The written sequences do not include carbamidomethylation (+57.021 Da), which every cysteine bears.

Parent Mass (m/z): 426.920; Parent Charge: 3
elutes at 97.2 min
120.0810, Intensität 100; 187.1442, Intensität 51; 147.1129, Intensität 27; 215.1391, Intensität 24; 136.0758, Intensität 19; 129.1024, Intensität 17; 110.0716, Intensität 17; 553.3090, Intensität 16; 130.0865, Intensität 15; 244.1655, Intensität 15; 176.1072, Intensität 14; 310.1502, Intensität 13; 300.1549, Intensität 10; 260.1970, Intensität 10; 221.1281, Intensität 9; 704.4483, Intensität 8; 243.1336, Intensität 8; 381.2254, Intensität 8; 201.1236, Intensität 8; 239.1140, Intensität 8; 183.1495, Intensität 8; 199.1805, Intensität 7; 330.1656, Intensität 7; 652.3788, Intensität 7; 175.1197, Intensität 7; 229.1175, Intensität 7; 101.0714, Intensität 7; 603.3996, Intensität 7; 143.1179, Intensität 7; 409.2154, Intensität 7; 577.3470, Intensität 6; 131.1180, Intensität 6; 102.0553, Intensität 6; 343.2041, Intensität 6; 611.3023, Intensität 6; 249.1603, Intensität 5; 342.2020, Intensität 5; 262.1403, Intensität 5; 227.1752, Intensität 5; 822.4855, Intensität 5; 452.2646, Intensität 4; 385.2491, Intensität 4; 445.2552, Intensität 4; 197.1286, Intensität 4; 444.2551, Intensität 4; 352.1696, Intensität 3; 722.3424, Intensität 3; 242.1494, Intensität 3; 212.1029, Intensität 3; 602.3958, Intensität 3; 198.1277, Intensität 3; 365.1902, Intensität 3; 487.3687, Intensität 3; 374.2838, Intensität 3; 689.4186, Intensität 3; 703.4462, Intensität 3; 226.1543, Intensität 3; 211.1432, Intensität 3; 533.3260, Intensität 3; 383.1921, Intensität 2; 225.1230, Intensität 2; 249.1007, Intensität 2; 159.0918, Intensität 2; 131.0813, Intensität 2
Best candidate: TLLEGLVTAHPK
Assignment confidence: confident, 99%
Formula: C58H99N15O17; Calculated mass: 1277.7343 Da; Explained intensity: 41%; Bond coverage: 8 of 11; From protein: rRNA biogenesis protein RRP5 (let-716, Q18038); Neutral mass: 1277.738 Da
Peak annotations: imm. E at 102.0553 | imm. H at 110.0716 | y1-H2O+ at 129.1024 | y1-NH3+ at 130.0865 | y1+ at 147.1129 | a2+ at 187.1442 | b2-H2O+ at 197.1286 | b2+ at 215.1391 | y2-H2O+ at 226.1543 | y2+ at 244.1655 | int LEG at 300.1549 | int TAH at 310.1502 | y3+ at 381.2254 | y4+ at 452.2646 | y5+ at 553.3090 | y6+ at 652.3788 | y8+ at 822.4855

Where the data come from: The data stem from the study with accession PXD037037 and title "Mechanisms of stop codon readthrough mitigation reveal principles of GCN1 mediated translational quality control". Species in the dataset: Caenorhabditis elegans and Homo sapiens. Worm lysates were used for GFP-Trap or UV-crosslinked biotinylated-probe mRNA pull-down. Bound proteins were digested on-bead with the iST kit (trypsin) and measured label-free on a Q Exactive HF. Enzyme used for proteolysis: trypsin. Mass spectrometer Q Exactive HF, fragmentation HCD.